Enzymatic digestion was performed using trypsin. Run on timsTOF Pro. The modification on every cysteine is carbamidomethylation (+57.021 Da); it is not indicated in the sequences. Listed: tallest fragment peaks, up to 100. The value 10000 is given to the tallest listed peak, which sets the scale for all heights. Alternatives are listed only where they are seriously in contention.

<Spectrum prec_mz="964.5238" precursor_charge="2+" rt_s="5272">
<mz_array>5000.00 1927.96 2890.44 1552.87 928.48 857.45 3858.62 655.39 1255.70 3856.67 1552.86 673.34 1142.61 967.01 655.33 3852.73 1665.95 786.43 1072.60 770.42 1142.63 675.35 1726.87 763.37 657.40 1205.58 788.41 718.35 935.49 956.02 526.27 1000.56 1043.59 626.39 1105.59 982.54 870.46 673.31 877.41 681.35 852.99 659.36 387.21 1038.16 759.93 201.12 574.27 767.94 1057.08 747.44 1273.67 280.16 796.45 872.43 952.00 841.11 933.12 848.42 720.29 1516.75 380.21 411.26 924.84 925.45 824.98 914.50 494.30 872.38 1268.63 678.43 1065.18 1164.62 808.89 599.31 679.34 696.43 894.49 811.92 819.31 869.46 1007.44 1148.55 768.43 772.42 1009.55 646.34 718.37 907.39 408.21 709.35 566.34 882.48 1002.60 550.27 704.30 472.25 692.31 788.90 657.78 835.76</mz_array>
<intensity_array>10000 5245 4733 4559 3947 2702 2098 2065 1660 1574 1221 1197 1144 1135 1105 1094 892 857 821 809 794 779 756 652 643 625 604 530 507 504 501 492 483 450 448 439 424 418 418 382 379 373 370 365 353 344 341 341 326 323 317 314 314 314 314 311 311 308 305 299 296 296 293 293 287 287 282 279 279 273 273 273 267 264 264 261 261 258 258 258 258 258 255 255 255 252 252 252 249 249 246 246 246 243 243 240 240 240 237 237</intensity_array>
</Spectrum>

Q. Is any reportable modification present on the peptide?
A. None to report.

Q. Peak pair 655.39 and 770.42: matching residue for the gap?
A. The match is aspartate (D): gap 115.03, residue mass 115.03.

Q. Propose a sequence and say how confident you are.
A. MMLPTVITLASDPVANVR
Estimated confidence: 0.99

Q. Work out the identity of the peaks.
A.
655.39  y6
770.42  y7
857.45  y8
928.48  y9
1142.61  y11
1255.70  y12
1552.87  y15
1665.95  y16
574.27  b5
673.34  b6
786.43  b7
1000.56  b9
1273.67  b12
767.94  y15-H2O^2
824.98  y16-NH3^2
655.33  b6-H2O
869.46  b8-H2O
982.54  b9-H2O
411.26  LPTV internal

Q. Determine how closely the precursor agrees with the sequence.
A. Taking 964.5208 as the calculated m/z, the error equals +3.1 ppm.

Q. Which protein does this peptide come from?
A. Uncharacterized protein (JYZ213_LOCUS34535, A0A815GQN0, Adineta steineri), residues 522 to 539 (shared; other genes: 9).

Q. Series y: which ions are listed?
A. y6, y7, y8, y9, y11, y12, y15 and y16.